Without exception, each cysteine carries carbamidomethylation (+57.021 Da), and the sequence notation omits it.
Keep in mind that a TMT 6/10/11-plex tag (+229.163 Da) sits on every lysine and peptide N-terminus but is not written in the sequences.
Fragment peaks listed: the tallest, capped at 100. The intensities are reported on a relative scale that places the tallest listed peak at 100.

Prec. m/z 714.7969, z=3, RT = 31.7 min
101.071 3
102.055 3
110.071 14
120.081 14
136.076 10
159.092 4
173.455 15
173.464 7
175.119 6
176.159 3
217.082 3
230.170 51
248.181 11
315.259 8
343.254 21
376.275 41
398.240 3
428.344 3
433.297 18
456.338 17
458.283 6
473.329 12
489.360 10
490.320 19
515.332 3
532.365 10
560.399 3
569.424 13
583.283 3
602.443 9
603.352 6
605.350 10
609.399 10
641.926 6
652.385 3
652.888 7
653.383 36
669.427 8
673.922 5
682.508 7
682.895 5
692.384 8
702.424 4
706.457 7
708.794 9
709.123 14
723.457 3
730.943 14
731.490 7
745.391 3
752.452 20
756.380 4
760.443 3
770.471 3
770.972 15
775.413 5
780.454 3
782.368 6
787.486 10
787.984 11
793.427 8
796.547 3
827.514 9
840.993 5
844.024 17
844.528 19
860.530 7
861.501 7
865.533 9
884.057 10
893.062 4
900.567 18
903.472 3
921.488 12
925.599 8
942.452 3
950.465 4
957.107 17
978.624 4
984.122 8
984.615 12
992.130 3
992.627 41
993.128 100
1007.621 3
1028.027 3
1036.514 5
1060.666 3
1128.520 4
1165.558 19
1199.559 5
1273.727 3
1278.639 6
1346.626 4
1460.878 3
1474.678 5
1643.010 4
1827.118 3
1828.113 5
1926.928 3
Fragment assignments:
y1+ +K	376.28
y2+ +L	489.36
y3+ +L	602.44
y4+ +E	731.49
y5+ +E	860.53
y6++ +K	609.40
y7++ +E	673.92
y8+ +N	1460.88
y8++	730.94
y9++ +I	787.49
y10++ +L	844.02
y11++ +I	900.57
b1+ +L	343.25
b2+ +I	456.34
b3+ +L	569.42
b4+ +I	682.51
b5+ +N	796.55
b6+ +E	925.60
b7++ +K	641.93
b8++ +E	706.46
b9++ +E	770.97
b10++ +L	827.51
b11++ +L	884.06
a1+	315.26
a2+	428.34
precursor-H2O+++	708.79
precursor-NH3+++	709.12
EKEE internal	745.39
imm. E	102.06
cleaved tag	230.17
y9++ isotope	787.98
y10++ isotope	844.53
Candidate: LILINEKEELLK [very high]
Mods: only the fixed ones
Monoisotopic mass: 2141.3644 Da
Mass error: +2.1 ppm
Intensity explained: 38%
Cleavages seen: 11 of 11
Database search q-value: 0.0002
Protein: Protein KIBRA (WWC1, Q8IX03)
Species: Homo sapiens
Neutral mass: 2141.369 Da

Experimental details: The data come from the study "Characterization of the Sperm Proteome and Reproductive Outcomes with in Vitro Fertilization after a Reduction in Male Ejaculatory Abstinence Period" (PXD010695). The sample analysed here came from Homo sapiens. Recorded for this sample: material: sperm from semen; clinical group: normal. Digestion protease: trypsin. How were the spectra acquired? On Orbitrap Fusion, using HCD.